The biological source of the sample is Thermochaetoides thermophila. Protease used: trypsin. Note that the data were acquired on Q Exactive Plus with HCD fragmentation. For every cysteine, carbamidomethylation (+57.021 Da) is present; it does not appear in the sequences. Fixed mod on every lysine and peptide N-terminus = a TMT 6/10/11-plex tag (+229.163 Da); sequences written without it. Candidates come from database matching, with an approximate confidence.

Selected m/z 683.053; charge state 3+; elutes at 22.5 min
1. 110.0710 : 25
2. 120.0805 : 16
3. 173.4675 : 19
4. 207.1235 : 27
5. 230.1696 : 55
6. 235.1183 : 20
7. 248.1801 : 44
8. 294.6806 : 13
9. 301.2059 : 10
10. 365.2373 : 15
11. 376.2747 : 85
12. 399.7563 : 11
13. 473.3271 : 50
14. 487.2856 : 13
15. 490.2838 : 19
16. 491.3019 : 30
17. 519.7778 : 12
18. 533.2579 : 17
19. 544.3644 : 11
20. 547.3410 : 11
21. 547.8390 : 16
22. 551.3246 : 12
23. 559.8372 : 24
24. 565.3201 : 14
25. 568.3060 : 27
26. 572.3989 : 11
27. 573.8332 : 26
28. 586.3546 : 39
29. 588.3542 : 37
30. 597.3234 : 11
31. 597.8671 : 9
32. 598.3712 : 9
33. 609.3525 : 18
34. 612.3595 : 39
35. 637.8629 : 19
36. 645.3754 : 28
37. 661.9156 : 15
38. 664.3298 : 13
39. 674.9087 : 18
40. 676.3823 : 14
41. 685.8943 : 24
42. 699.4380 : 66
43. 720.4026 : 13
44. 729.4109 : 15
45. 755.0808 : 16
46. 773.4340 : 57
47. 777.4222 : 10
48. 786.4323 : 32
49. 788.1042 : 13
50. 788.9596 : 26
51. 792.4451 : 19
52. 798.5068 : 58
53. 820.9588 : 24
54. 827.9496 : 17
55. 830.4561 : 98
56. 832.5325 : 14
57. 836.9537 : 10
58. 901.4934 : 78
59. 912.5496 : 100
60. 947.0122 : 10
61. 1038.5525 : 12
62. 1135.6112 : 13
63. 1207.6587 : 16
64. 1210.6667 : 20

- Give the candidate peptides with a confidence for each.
  1) AWVLVNPHAGPGGADK (0.99)

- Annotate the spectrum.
  110.0710 = imm H | 207.1235 = internal PH-CO | 230.1696 = cleaved tag | 235.1183 = internal PH | 301.2059 = b1 | 376.2747 = y1 | 487.2856 = b2 | 491.3019 = y2 | 519.7778 = y9^2+ | 565.3201 = b8-NH3^2+ | 568.3060 = y10^2+ | 573.8332 = b8^2+ | 586.3546 = b3 | 609.3525 = b9^2+ | 637.8629 = b10^2+ | 676.3823 = y5 | 699.4380 = b4 | 773.4340 = y6 | 798.5068 = b5 | 830.4561 = y7 | 901.4934 = y8 | 912.5496 = b6 | 1038.5525 = y9 | 1135.6112 = y10

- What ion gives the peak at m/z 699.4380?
  Ion: b4. m/z: 699.4380. Corresponds to the first 4 residues (AWVL), charge 1+.

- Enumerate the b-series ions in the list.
  b1, b2, b3, b4, b5, b6, b8, b9 and b10.

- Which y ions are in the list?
  y1, y2, y5, y6, y7, y8, y9 and y10.

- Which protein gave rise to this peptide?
  DAGKc domain-containing protein (CTHT_0031500, G0S4M1, Chaetomium thermophilum), residues 146 to 161.